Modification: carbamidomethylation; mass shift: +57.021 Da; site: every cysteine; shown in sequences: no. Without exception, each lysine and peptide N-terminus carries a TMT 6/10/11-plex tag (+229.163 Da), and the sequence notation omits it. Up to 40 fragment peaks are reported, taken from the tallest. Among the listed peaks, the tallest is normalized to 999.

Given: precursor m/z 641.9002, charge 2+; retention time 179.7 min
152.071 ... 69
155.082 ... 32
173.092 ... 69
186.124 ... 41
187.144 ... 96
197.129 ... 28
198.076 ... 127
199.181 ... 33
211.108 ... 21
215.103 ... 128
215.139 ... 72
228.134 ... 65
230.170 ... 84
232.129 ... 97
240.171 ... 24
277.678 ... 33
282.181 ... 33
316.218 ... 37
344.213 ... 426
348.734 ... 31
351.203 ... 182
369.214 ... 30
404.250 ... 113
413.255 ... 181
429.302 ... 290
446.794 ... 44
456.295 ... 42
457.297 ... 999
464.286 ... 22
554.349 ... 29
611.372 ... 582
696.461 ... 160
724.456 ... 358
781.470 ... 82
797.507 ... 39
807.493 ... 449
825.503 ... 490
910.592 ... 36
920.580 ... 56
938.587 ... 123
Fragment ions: 232.129 is y2, 344.213 is b1, 457.297 is b2, 554.349 is b3, 611.372 is b4, 724.456 is b5, 825.503 is b6, 938.587 is b7, 215.103 is y2-NH3, 807.493 is b6-H2O, 920.580 is b7-H2O, 316.218 is a1, 429.302 is a2, 696.461 is a5, 797.507 is a6, 910.592 is a7, 155.082 is int PG, 187.144 is int IT-CO, 197.129 is int IT-H2O, 215.139 is int IT, 228.134 is int LN, 369.214 is int PGIT, 230.170 is tag ion
Assignment: NIPGITLLNV
How sure: 99%
Modified residues: only the fixed ones | Molecular formula: C56[13C]4H104N13[15N]O16 | Calculated monoisotopic mass: 1281.7859 Da | Share of listed intensity explained: 80% | Species: Homo sapiens | Termini: one end was not made by the enzyme | Residues the ladder does not order: N9-V10

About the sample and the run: The analysed material came from Homo sapiens. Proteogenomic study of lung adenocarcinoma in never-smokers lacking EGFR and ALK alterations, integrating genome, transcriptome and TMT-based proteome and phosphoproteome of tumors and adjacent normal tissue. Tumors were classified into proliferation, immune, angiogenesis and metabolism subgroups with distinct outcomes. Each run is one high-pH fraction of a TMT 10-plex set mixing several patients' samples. Sample details: material: lung tissue; clinical group: never-smoker lung adenocarcinoma without EGFR or ALK alteration; extract: tryptic peptides, high-pH reversed-phase fraction, global proteome; fraction: 21. Protease used: trypsin. Which instrument and fragmentation? Q Exactive and HCD.